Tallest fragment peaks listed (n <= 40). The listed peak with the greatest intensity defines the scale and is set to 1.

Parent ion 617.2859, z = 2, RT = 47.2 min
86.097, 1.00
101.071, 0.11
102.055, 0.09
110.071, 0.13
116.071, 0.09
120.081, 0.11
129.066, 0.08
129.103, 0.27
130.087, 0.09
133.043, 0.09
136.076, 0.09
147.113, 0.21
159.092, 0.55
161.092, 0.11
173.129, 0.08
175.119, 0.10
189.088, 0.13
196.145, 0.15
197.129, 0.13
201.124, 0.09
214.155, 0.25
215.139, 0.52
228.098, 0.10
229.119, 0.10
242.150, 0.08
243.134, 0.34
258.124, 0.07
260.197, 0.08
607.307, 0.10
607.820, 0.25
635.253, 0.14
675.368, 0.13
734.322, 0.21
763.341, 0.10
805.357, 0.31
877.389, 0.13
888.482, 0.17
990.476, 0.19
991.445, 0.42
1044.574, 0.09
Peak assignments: Imm-L/I 86.10; Imm-E 102.06; y1-H2O 129.10; y1-NH3 130.09; y1 147.11; Imm-W 159.09; a2 215.14; b2 243.13; internal WA 258.12; y5 635.25; y6 734.32; y7 805.36; y8 991.45
Peptide: LEWAVDDEEK (99%)
Mods: none; Share of listed intensity explained: 56%; Cleavages seen: 5 of 9; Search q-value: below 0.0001; Observed mass: 1232.557 Da

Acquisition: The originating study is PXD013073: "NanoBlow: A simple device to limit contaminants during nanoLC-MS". Sample source (organism): Mus musculus. Conditions of this sample: material: brain tryptic digest; dose: 100 ng peptide injected. The sample was digested using trypsin. Note that the data were acquired on Q Exactive with HCD fragmentation.